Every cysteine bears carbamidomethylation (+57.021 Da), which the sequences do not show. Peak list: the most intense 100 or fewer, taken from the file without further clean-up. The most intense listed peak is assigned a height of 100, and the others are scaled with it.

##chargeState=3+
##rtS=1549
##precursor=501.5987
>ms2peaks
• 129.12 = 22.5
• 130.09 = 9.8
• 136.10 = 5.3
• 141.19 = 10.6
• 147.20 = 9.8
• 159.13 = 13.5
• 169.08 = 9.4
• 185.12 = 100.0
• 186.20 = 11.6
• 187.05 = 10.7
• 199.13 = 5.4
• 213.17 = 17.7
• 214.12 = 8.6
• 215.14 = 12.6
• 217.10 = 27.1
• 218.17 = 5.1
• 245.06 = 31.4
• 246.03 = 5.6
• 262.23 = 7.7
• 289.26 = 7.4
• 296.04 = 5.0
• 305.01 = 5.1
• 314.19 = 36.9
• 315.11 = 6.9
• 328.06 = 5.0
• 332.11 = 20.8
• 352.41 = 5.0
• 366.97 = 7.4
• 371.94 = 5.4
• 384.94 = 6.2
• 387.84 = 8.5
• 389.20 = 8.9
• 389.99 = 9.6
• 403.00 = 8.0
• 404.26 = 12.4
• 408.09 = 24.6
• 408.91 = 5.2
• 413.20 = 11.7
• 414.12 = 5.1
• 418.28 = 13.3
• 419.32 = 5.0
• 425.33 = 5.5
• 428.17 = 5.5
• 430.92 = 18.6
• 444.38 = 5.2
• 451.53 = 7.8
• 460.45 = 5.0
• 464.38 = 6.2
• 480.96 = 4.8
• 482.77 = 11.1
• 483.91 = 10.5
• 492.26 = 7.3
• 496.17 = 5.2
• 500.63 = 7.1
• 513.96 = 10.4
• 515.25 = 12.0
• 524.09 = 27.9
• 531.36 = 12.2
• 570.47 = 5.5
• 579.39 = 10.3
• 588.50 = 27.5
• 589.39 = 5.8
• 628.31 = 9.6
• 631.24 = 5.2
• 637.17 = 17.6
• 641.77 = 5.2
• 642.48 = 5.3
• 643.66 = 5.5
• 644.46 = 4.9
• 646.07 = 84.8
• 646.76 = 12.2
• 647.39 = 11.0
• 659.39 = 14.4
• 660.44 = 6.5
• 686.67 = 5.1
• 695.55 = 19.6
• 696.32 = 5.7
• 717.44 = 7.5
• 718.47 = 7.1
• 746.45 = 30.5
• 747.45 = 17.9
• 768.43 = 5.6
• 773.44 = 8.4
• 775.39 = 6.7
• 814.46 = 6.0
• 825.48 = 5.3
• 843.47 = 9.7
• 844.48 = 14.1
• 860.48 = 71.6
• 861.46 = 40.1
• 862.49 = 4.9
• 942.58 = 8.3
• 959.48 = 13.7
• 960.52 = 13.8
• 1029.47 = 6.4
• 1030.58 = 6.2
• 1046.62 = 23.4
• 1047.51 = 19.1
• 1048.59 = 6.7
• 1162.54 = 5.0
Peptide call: LVDESVNSQLRDK (confidence 0.99)
Mods: none; Molecular formula: C62H107N19O24; Backbone bonds with an ion: 12 of 12; Measured neutral mass: 1501.774 Da; Order not fixed by the main ion series: none
Interpreted peaks: 147.20 [y1] | 262.23 [y2] | 418.28 [y3] | 531.36 [y4] | 659.39 [y5] | 746.45 [y6] | 860.48 [y7] | 430.92 [y7^2+] | 959.48 [y8] | 1046.62 [y9] | 524.09 [y9^2+] | 588.50 [y10^2+] | 646.07 [y11^2+] | 695.55 [y12^2+] | 213.17 [b2] | 844.48 [b8] | 129.12 [y1-18] | 843.47 [y7-17] | 579.39 [y10-18^2+] | 185.12 [a2] | 419.32 [y3 13C] | 660.44 [y5 13C] | 747.45 [y6 13C] | 861.46 [y7 13C] | 1047.51 [y9 13C]

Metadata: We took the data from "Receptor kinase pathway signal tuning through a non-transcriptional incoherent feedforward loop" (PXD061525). The sample was sourced from Arabidopsis thaliana. Conditions of this sample: treatment: CLE45 peptide; material: seedlings; dose: 20 nM; time: 2 h treatment; extract: anti-GFP immunoprecipitate, MAKR5 gel band 60-100 kDa. Digest: trypsin. Data were collected on Orbitrap Fusion. Fragment masses are of low resolution, good to about 0.5 m/z.